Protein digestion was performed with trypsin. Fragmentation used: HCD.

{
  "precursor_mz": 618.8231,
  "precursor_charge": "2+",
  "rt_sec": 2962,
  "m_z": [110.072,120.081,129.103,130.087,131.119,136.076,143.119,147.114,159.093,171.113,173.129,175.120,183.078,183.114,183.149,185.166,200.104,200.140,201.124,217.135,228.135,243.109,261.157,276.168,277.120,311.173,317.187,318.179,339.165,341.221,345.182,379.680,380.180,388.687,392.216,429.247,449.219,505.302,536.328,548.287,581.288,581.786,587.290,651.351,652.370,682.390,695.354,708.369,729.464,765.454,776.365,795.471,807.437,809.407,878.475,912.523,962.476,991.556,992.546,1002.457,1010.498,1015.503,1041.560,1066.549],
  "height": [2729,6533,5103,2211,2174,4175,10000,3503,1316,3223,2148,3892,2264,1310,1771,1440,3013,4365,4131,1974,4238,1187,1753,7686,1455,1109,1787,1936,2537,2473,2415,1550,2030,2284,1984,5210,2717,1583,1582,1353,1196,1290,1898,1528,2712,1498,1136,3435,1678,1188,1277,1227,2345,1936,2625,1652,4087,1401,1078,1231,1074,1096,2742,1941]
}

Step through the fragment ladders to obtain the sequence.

The precursor is at m/z 618.8231, its charge is 2+, and its neutral mass is 1235.632 Da.

Beginning at water plus a proton (19.018), read the y ions from the C-terminus:
y1 147.114: +128.096 = K
y2 261.157: +114.043 = N
y3 318.179: +57.022 = G
y4 449.219: +131.040 = M
y5 548.287: +99.068 = V
y6 695.354: +147.067 = F
y7 809.407: +114.053 = N
y 1066.549: +257.142 = a gap, perhaps E + K, or R + T
Beyond the last y ion, up to the whole peptide (MH+): 170.09 = a gap, perhaps A + V, or G + L/I

For the b series, read from the N-terminus and start from a proton (1.007):
b2 171.113: +170.106 = a gap, perhaps A + V, or G + L/I
b3 228.135: +57.022 = G

b 228.135 plus y 809.407 differs from the neutral mass plus two protons by 200.10 = a gap, perhaps L/I + S, or T + V

That gives [gap 170.106]G[gap 200.10]NFVMGNK; these steps do not settle the rest.

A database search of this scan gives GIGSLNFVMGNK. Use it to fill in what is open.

GI weighs 170.106, for the gap of 170.106.
SL weighs 200.116, for the gap of 200.10.
Total: 1235.633 Da calculated, 1235.632 Da from the precursor.

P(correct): 98%
What each peak is:
* 143.119 = a_2
* 120.081 = immonium F
* 129.103 = y_1-H2O
* 200.140 = a_3
* 228.135 = b_3
* 147.114 = y_1
* 171.113 = b_2
* 449.219 = y_4
* 130.087 = y_1-NH3
* 1066.549 = y_10
* 318.179 = y_3
* 809.407 = y_7
* 261.157 = y_2
* 548.287 = y_5
* 695.354 = y_6
Likely also present: QNLAVGDIFTR/2 at m/z 617.33, with y_1 175.120, b_2 243.109, y_2 276.168, y_5 651.351, y_6 708.369, y_7 807.437, y_8 878.475, y_9 991.556